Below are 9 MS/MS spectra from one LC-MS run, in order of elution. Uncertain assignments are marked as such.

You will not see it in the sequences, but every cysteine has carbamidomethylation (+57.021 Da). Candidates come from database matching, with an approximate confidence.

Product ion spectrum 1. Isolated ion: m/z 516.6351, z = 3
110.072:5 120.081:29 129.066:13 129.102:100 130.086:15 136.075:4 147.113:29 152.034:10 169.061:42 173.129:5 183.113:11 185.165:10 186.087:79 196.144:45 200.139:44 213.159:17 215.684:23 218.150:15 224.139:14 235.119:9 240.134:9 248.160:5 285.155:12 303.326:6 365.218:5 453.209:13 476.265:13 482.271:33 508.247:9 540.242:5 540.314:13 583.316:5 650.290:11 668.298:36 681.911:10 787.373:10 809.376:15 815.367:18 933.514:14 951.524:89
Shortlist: no peptide assigned

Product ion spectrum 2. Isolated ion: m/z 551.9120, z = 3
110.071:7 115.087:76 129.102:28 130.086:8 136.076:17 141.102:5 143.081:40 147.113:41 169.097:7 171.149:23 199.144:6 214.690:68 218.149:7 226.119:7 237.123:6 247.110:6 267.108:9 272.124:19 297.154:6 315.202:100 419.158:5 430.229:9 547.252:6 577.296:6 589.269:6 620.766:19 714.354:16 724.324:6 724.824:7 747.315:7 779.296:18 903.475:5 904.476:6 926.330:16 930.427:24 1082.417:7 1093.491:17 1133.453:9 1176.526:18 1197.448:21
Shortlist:
1. AAN(deam)GVM(ox)YTDHFDPAK: fairly high, 90%
Molecular formula: C72H104N18O25S; Cleavages seen: 10 of 14
Peak annotations: [(110.071, "imm H"), (115.087, "a2"), (129.102, "y1-H2O"), (130.086, "y1-NH3"), (136.076, "imm Y"), (141.102, "PA-CO internal"), (143.081, "b2"), (147.113, "y1"), (169.097, "PA internal"), (218.149, "y2"), (247.110, "VM(ox) internal"), (272.124, "N(deam)GV internal"), (315.202, "y3"), (419.158, "N(deam)GVM(ox) internal"), (430.229, "y4"), (547.252, "y9++"), (577.296, "y5"), (620.766, "y10++"), (714.354, "y6"), (747.315, "y13-H2O++"), (930.427, "y8"), (1093.491, "y9"), (1176.526, "y10-CH4SO")]

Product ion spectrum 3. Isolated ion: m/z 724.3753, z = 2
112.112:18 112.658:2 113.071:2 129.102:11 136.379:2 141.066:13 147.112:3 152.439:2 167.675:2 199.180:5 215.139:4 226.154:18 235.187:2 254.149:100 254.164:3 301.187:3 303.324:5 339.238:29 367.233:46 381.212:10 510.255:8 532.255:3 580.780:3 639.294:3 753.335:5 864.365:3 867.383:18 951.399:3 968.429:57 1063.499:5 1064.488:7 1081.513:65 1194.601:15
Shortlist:
1. (+26)-GGLILTNNEEYAK: fairly high, 85%
2. another sequence or form: very low, 15%
Cleavages seen: 10 of 12; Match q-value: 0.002
Peak annotations: [(113.071, "a2"), (129.102, "y1-H2O"), (141.066, "b2"), (147.112, "y1"), (215.139, "LT internal"), (226.154, "a3"), (254.149, "b3"), (339.238, "a4"), (367.233, "b4"), (381.212, "y3"), (510.255, "y4"), (532.255, "y9-H2O++"), (639.294, "y5"), (753.335, "y6"), (867.383, "y7"), (951.399, "y8-NH3"), (968.429, "y8"), (1063.499, "y9-H2O"), (1064.488, "y9-NH3"), (1081.513, "y9"), (1194.601, "y10")]

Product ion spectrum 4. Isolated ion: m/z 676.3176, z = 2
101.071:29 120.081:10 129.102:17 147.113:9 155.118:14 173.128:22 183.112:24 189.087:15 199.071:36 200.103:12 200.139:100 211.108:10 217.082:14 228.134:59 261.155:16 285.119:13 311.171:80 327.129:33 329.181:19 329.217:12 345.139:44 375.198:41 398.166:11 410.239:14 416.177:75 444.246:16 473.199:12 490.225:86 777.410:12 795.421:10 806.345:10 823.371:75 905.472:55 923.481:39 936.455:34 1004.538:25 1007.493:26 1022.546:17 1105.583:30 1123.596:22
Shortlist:
1. DTQAIFWN(deam)NNK: fairly high, 95%
Molecular formula: C60H86N16O20; Cleavages seen: 8 of 10; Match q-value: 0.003
Peak annotations: [(101.071, "imm Q"), (120.081, "imm F"), (129.102, "y1-H2O"), (147.113, "y1"), (189.087, "a2"), (199.071, "b2-H2O"), (200.103, "QA internal"), (217.082, "b2"), (261.155, "y2"), (327.129, "b3-H2O"), (345.139, "b3"), (375.198, "y3"), (398.166, "b4-H2O"), (416.177, "b4"), (473.199, "y4-NH3"), (490.225, "y4"), (806.345, "y6-NH3"), (823.371, "y6"), (936.455, "y7"), (1007.493, "y8")]

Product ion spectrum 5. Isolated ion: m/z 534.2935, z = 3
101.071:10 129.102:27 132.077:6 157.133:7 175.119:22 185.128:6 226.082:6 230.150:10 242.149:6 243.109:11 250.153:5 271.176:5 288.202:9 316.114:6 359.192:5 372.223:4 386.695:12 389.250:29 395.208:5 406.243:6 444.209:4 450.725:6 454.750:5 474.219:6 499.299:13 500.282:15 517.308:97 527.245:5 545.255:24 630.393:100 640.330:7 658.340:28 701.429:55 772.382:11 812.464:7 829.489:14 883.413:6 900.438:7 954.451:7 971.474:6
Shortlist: not identified

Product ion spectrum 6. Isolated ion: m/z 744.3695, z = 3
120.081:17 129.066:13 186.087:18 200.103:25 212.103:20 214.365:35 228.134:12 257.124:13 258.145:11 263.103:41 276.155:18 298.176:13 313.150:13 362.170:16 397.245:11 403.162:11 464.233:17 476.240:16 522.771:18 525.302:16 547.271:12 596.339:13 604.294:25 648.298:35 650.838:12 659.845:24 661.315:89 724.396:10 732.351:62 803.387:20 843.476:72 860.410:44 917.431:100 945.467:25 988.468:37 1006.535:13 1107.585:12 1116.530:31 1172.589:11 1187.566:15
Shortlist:
1. FDVSAQPTVVAGAAGGAAGGAGE(me)EK: fairly high, 85%
2. another sequence or form: very low, 15%
Molecular formula: C95H151N27O35; Cleavages seen: 16 of 24; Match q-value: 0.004
Peak annotations: [(120.081, "imm F"), (129.066, "AG internal"), (186.087, "AGG internal"), (200.103, "AQ internal"), (228.134, "VAG internal"), (257.124, "GAAG internal"), (258.145, "y2-H2O"), (263.103, "b2"), (276.155, "y2"), (298.176, "PTV internal"), (362.170, "b3"), (397.245, "PTVV internal"), (525.302, "PTVVAG internal"), (547.271, "y5"), (604.294, "y6"), (648.298, "b6"), (661.315, "y7"), (732.351, "y8"), (803.387, "y9"), (860.410, "y10"), (917.431, "y11"), (945.467, "b9"), (988.468, "y12"), (1116.530, "y14"), (1172.589, "b12"), (1187.566, "y15")]

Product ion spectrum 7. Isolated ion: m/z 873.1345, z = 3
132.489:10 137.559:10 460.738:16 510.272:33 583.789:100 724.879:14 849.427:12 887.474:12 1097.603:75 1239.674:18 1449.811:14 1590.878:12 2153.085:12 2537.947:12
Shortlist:
1. RLENAGAHAVM(ox)PLAAPIGSGLGVQNR isolated at M+2: fairly high, 90%
Molecular formula: C111H187N37O34S; Cleavages seen: 7 of 25; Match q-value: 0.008
Peak annotations: [(460.738, "b9++"), (510.272, "b10++"), (583.789, "b11++"), (849.427, "b8"), (887.474, "y9"), (1097.603, "y11"), (1239.674, "y13"), (1449.811, "y15")]

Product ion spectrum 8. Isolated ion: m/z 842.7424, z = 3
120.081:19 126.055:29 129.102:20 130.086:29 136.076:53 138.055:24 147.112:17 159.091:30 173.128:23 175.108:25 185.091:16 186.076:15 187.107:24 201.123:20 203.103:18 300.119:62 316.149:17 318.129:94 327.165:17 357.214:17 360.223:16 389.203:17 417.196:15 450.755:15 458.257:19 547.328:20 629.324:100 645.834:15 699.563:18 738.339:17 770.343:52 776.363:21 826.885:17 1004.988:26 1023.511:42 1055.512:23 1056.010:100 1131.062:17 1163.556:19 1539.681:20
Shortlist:
1. TTDVTGSVILPEGVEMVM(ox)PGDNVK with a sodium ion in place of a proton (+21.982 Da); the site is not settled: low, 40%
2. another sequence or form: low, 60%
Peak annotations: [(129.102, "y1-H2O"), (130.086, "y1-NH3"), (147.112, "y1"), (173.128, "VT-CO internal"), (175.108, "a2"), (185.091, "b2-H2O"), (187.107, "SV internal"), (201.123, "VT internal"), (203.103, "b2"), (300.119, "b3-H2O"), (316.149, "TDV internal"), (318.129, "b3"), (357.214, "GSVI internal"), (360.223, "y3"), (389.203, "a4"), (417.196, "b4"), (629.324, "y6"), (770.343, "y14++"), (776.363, "y7"), (826.885, "y15++"), (1004.988, "y19++"), (1023.511, "y20-CH4SO++"), (1055.512, "y20++"), (1539.681, "y14")]

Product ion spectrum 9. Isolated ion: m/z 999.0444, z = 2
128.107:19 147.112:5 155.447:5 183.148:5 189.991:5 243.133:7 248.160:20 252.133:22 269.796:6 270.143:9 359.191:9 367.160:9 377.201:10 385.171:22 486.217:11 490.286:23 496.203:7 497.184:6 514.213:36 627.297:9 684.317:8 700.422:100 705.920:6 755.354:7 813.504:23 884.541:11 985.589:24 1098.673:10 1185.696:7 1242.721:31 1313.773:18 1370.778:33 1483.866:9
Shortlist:
1. (ac)-LNDELGAGSLTALPIIETK: fairly high, 85%
2. another sequence or form: very low, 15%
Molecular formula: C88H149N21O31; Cleavages seen: 16 of 18; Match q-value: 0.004
Peak annotations: [(128.107, "a1"), (147.112, "y1"), (243.133, "EL internal"), (248.160, "y2"), (252.133, "b2-H2O"), (270.143, "b2"), (359.191, "y3-H2O"), (367.160, "b3-H2O"), (377.201, "y3"), (385.171, "b3"), (486.217, "a4"), (490.286, "y4"), (496.203, "b4-H2O"), (497.184, "b4-NH3"), (514.213, "b4"), (627.297, "b5"), (684.317, "b6"), (700.422, "y6"), (755.354, "b7"), (813.504, "y7"), (884.541, "y8"), (985.589, "y9"), (1098.673, "y10"), (1185.696, "y11"), (1242.721, "y12"), (1313.773, "y13"), (1370.778, "y14"), (1483.866, "y15")]

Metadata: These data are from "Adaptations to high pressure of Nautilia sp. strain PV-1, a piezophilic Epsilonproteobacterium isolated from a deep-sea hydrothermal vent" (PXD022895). Origin (species): Nautilia sp. PV-1. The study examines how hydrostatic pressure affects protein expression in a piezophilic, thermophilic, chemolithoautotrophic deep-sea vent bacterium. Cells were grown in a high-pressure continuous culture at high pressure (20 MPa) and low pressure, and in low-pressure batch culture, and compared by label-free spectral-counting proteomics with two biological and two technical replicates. Recorded for this sample: strain: PV-1; material: cells; genome: NZ_CP026530. The protease used was trypsin. Spectrometer: Q Exactive HF.